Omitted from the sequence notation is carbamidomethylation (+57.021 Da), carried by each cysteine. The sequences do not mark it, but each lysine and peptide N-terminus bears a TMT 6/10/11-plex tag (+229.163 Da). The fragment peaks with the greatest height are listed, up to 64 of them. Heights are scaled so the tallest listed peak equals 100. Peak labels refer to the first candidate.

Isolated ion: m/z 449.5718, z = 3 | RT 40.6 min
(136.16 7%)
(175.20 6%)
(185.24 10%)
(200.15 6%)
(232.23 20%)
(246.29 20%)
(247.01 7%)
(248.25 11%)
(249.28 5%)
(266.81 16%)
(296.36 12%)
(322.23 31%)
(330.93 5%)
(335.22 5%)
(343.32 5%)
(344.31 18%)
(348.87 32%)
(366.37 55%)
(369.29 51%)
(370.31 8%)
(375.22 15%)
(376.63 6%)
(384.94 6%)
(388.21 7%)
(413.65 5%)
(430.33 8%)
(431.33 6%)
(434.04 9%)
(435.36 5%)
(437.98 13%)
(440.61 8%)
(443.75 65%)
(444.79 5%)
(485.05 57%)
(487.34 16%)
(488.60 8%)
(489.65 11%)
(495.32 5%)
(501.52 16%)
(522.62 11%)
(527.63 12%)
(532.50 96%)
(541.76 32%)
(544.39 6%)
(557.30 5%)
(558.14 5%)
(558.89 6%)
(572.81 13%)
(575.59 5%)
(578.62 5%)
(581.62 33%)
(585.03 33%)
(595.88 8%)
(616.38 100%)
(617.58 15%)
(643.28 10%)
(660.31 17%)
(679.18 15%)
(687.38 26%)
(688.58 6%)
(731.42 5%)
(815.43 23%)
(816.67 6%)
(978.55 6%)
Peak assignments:
- 175.20: y1
- 232.23: y2
- 369.29: y3
- 185.24: y3^2
- 266.81: y4^2
- 660.31: y5
- 330.93: y5^2
- 731.42: y6
- 366.37: y6^2
- 343.32: b1
- 430.33: b2
- 487.34: b3
- 616.38: b4
- 687.38: b5
- 344.31: b5^2
- 815.43: b6
- 978.55: b7
- 489.65: b7^2
- 643.28: y5-NH3
- 335.22: b5-H2O^2
- 443.75: precursor-H2O^3
- 136.16: imm(Y)
- 370.31: y3 isotope
- 617.58: b4 isotope
- 688.58: b5 isotope
Putative peptide: LSGEAQYHGR (99%)
Molecular formula: C55[13C]4H92N17[15N]O18; Calculated mass: 1345.6942 Da; Mass error: -0.4 ppm; Protein match: dCTP deaminase (PAPYR_8186, A0ABQ8UFS3); Protein positions: 194-203; Neutral mass: 1345.694 Da; Stretches of unproven order: none

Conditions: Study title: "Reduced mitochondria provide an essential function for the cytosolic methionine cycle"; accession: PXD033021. Derived from Paratrimastix pyriformis. The study maps the subcellular proteome of the free-living anaerobic flagellate Paratrimastix pyriformis, which has reduced mitochondria, using LOPIT. Differential centrifugation fractions were TMT-labelled, pooled into one multiplex and split into high-pH reversed-phase fractions, to assign proteins to organelles including those of one-carbon folate metabolism. Cleaved with trypsin. Peptides were fragmented with CID and the spectra were recorded on Orbitrap Fusion. Low-resolution MS/MS; allow 0.5 m/z on fragment masses.